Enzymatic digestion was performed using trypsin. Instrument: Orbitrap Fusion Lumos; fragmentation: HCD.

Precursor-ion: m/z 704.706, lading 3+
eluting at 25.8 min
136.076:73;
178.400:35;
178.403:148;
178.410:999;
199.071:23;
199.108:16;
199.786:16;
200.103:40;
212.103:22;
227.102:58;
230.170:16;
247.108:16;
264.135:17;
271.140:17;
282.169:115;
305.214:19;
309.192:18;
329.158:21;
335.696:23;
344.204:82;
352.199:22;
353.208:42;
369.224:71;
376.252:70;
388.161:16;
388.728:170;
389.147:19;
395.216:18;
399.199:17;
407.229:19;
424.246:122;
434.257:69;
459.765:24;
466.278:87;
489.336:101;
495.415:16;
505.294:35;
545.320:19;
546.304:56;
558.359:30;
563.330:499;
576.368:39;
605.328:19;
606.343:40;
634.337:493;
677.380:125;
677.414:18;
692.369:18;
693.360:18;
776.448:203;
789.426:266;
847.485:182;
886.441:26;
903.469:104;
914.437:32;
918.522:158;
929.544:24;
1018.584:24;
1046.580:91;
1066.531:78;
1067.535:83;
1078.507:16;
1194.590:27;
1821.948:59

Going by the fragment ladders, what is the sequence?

The precursor has m/z 704.706 and charge 3+, which gives a neutral mass of 2111.096 Da.

y ladder as read from the C-terminus, with water plus a proton (19.018) as the base:
y? 369.224: +350.206 = a stretch that the mass alone does not identify
y? 466.278: +97.054 = P
y? 563.330: +97.052 = P
y? 692.369: +129.039 = E
y? 789.426: +97.057 = P
y? 903.469: +114.043 = N
y? 1066.531: +163.062 = Y
y? 1194.590: +128.059 = Q
Final y -> MH+: 917.51 = a stretch that the mass alone does not identify

b ladder, starting at 1.007 for a proton, read from the N-terminus:
b1 376.252: +375.245 = A with the terminal +304.21
b2 489.336: +113.084 = L/I
b3 576.368: +87.032 = S
b5 776.448: +200.080 = a mass that would fit A + E
b6 847.485: +71.037 = A
b7 918.522: +71.037 = A
b8 1046.580: +128.058 = Q

Reading, N- to C-terminus: (+304.21)-ALS<200.080>AAQYNPEPP<350.206> (unresolved stretches are given as masses). Leu and Ile weigh the same, so both are written L.

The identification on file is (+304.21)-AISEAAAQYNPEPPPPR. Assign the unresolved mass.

EA accounts for the 200.080 gap (calc. 200.080).
PPR accounts for the 350.206 gap (calc. 350.207).
Its calculated mass is 2111.097 Da, and the precursor gives 2111.096.

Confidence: almost certain
Assignments: 369.224 (y3) | 466.278 (y4) | 563.330 (y5) | 282.169 (y5²⁺) | 692.369 (y6) | 789.426 (y7) | 395.216 (y7²⁺) | 903.469 (y8) | 1066.531 (y9) | 1194.590 (y10) | 376.252 (b1) | 489.336 (b2) | 576.368 (b3) | 776.448 (b5) | 847.485 (b6) | 918.522 (b7) | 1046.580 (b8) | 352.199 (y3-NH3) | 546.304 (y5-NH3) | 886.441 (y8-NH3) | 558.359 (b3-H2O) | 1018.584 (a8) | 199.108 (internal-PE-CO) | 200.103 (internal-AQ) | 212.103 (internal-NP) | 227.102 (internal-PE) | 271.140 (internal-AAQ) | 136.076 (imm. Y) | 305.214 (intact tag) | 1067.535 (y9 iso1)